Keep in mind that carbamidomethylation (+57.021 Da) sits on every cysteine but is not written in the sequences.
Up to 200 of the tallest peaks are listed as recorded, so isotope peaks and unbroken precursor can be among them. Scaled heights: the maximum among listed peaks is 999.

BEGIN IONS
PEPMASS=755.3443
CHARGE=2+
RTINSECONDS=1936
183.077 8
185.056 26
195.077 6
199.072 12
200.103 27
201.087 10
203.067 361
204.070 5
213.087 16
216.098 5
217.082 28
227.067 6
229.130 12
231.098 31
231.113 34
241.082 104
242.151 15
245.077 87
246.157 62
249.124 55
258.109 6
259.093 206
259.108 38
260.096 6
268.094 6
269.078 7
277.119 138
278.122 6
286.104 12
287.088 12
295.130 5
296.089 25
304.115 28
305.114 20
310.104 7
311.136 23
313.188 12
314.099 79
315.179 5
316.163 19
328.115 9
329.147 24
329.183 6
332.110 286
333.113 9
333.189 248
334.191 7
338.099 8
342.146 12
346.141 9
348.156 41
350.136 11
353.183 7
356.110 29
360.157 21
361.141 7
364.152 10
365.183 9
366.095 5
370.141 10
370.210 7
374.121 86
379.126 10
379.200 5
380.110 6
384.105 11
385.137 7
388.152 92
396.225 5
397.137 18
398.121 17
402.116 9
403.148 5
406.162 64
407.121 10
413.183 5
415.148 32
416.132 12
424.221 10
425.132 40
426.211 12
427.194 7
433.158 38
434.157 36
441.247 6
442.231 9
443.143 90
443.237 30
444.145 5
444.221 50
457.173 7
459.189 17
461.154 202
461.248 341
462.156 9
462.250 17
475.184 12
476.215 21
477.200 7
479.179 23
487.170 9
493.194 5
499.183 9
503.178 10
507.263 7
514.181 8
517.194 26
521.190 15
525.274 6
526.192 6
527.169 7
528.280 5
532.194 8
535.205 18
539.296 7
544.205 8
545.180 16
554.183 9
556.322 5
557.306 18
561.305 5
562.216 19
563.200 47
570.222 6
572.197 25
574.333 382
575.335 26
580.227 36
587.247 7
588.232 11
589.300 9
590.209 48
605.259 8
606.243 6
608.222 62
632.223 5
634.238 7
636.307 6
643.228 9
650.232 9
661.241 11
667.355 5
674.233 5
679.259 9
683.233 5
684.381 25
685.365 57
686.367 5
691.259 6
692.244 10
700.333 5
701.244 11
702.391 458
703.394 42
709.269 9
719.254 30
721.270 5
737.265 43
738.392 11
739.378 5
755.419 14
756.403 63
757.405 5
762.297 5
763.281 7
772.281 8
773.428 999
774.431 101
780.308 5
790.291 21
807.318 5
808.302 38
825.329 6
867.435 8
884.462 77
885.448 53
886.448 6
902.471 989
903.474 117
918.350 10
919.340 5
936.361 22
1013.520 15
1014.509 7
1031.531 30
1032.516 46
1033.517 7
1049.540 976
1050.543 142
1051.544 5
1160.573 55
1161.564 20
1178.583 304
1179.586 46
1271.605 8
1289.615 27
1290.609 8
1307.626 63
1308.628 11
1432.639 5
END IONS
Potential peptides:
  SDEEFEAQIQSAR (firm, 99%)
Modified residues: none
Precursor mass error: -0.2 ppm
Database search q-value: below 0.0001
Organism: Chaetomium thermophilum
Precursor neutral mass: 1508.674 Da
Order taken from the database: S1-D2, A12-R13
Interpreted peaks:
183.077: internal EA-H2O
185.056: b2-H2O
200.103: internal AQ
201.087: internal EA
203.067: b2
204.070: b2 isotope
216.098: internal QS
217.082: internal DE-CO
227.067: internal DE-H2O
229.130: y2-NH3
231.098: internal EE-CO
241.082: internal EE-H2O
242.151: internal QI
245.077: internal DE
246.157: y2
249.124: internal EF-CO
259.093: internal EE
259.108: internal EF-H2O
260.096: internal EE isotope
277.119: internal EF
278.122: internal EF isotope
304.115: a3
311.136: internal EAQ-H2O
313.188: internal AQI
314.099: b3-H2O
315.179: y3-H2O
316.163: y3-NH3
329.147: internal EAQ
329.183: internal IQS
332.110: b3
333.113: b3 isotope
333.189: y3
334.191: y3 isotope
348.156: internal FEA
356.110: internal DEE-H2O
370.210: internal QIQ
374.121: internal DEE
388.152: internal EEF-H2O
406.162: internal EEF
433.158: a4
441.247: internal AQIQ
442.231: internal EAQI
443.143: b4-H2O
443.237: y4-H2O
444.145: b4-H2O isotope
444.221: y4-NH3
461.154: b4
461.248: y4
462.156: b4 isotope
462.250: y4 isotope
476.215: internal FEAQ
477.200: internal EFEA
521.190: internal DEEF
525.274: y9(2+)
535.205: internal EEFE
556.322: y5-H2O
557.306: y5-NH3
574.333: y5
575.335: y5 isotope
580.227: a5
590.209: b5-H2O
608.222: b5
684.381: y6-H2O
685.365: y6-NH3
686.367: y6-NH3 isotope
702.391: y6
703.394: y6 isotope
709.269: a6
719.254: b6-H2O
737.265: b6
773.428: y7
774.431: y7 isotope
780.308: a7
790.291: b7-H2O
808.302: b7
884.462: y8-H2O
885.448: y8-NH3
886.448: y8-NH3 isotope
902.471: y8
903.474: y8 isotope
918.350: b8-H2O
919.340: b8-NH3
936.361: b8
1031.531: y9-H2O
1032.516: y9-NH3
1033.517: y9-NH3 isotope
1049.540: y9
1050.543: y9 isotope
1051.544: y9 2nd isotope
1160.573: y10-H2O
1178.583: y10
1179.586: y10 isotope
1289.615: y11-H2O
1290.609: y11-H2O isotope
1307.626: y11
1308.628: y11 isotope

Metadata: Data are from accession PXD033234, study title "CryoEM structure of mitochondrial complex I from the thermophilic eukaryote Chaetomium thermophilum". organism=Thermochaetoides thermophila. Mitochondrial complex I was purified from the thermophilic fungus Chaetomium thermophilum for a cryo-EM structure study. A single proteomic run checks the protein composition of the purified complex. Conditions of this sample: material: purified mitochondrial complex I. The peptides result from digestion with trypsin. Peptides were fragmented with HCD and the spectra were recorded on Orbitrap Fusion Lumos.